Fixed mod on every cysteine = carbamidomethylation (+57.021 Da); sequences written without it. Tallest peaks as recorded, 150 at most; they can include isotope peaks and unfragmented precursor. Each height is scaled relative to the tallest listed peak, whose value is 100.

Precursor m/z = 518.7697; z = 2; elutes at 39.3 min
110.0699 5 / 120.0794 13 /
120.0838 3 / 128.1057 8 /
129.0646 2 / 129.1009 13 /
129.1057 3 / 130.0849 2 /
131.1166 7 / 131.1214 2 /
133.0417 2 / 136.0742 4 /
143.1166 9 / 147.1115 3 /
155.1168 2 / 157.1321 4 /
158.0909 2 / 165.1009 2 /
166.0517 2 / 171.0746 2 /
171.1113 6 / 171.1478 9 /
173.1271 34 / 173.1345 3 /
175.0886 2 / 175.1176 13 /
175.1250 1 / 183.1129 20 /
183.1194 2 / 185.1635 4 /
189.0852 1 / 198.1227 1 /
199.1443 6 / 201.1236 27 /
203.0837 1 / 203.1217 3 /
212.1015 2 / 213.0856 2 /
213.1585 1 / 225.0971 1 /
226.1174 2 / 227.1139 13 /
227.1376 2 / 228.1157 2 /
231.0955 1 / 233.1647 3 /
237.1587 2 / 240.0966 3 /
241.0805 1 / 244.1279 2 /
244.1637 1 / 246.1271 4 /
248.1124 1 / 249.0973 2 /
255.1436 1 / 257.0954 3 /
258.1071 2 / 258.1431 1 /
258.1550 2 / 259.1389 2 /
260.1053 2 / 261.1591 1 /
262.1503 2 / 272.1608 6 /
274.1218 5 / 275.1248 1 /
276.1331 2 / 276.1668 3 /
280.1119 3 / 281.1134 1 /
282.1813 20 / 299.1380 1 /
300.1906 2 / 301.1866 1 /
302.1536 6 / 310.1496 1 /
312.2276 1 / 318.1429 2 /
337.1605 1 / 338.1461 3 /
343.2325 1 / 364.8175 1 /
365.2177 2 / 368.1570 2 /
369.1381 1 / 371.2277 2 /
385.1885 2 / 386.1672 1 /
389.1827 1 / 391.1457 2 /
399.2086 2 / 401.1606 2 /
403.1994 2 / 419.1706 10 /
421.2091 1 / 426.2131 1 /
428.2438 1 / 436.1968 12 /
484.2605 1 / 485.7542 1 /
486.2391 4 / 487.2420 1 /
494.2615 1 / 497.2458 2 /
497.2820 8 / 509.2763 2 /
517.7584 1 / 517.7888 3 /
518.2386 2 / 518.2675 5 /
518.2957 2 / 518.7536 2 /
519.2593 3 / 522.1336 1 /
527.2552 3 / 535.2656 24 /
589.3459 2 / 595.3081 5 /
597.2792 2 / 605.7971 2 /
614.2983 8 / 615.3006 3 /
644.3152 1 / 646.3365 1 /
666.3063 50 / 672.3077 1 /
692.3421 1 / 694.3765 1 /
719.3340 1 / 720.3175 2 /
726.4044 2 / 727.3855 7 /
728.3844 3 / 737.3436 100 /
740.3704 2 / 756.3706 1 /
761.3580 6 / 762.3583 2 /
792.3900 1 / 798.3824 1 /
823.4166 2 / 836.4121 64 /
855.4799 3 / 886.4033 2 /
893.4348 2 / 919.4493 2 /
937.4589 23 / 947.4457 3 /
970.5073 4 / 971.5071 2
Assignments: 175.1176 -> y1 +R | 276.1668 -> y2 +T | 436.1968 -> y3 +C | 535.2656 -> y4 +V | 666.3063 -> y5 +M | 737.3436 -> y6 +A | 836.4121 -> y7 +V | 937.4589 -> y8 +T | 201.1236 -> b2 +VT | 300.1906 -> b3 +V | 371.2277 -> b4 +A | 158.0909 -> y1-NH3 | 258.1550 -> y2-H2O | 259.1389 -> y2-NH3 | 419.1706 -> y3-NH3 | 719.3340 -> y6-H2O | 720.3175 -> y6-NH3 | 919.4493 -> y8-H2O | 183.1129 -> b2-H2O | 282.1813 -> b3-H2O | 484.2605 -> b5-H2O | 173.1271 -> a2 | 343.2325 -> a4 | 143.1166 -> int. VA-CO | 171.1113 -> int. VA | 175.0886 -> int. AM-CO | 203.0837 -> int. AM | 260.1053 -> int. VC | 272.1608 -> int. TVA | 302.1536 -> int. VAM | 391.1457 -> int. MVC | 403.1994 -> int. TVAM | 133.0417 -> imm(C(cam))
Best hit: VTVAMVCTR - high
PTMs: only the fixed ones; Elemental formula: C42H77N13O13S2; Calculated monoisotopic mass: 1035.5205 Da; Precursor error: +4.2 ppm; From protein: Aquaporin-4 (AQP4, P55087); Species: Homo sapiens; Residues the ladder does not order: none

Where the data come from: The sample was taken from Homo sapiens. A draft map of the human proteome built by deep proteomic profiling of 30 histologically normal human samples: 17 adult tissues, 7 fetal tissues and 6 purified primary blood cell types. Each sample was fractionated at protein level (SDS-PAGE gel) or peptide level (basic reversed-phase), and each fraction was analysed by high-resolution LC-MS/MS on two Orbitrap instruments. Sample conditions: clinical group: histologically normal; time: adult; material: spinal cord; extract: basic reversed-phase peptide fractionation; method: basic reversed-phase fractionation, LTQ Orbitrap Elite; fraction: 11. Which fragmentation method? HCD.